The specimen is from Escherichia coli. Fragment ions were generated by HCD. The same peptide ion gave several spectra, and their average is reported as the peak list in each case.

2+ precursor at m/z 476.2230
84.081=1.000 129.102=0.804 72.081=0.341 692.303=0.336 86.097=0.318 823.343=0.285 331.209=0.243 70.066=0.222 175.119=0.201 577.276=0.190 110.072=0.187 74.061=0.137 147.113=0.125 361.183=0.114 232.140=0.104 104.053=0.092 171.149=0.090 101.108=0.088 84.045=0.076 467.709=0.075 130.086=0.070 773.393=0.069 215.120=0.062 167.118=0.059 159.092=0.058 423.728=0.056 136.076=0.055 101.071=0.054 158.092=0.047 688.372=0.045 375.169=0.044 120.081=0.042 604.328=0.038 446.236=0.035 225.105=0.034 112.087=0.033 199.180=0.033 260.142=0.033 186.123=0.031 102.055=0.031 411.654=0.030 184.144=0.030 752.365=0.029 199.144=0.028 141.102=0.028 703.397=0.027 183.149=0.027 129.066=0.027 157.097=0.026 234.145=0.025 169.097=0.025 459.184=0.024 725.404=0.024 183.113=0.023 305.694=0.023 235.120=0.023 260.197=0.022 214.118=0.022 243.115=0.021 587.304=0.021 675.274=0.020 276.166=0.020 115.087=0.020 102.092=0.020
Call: KMN(deam)MDGVR (firm)
PTMs: deamidation on N3
Intensity explained: 47%
Bonds covered: 6 of 7
Residues the ladder does not order: G6-V7
Fragment annotation:
84.081	immonium K-NH3
72.081	immonium V
692.303	y6
823.343	y7
331.209	y3
175.119	y1
577.276	y5
104.053	immonium M
101.108	a1
467.709	precursor-NH3++
158.092	y1-NH3
375.169	b3
446.236	y4
112.087	immonium R-NH3
260.142	b2
243.115	b2-NH3
675.274	y6-NH3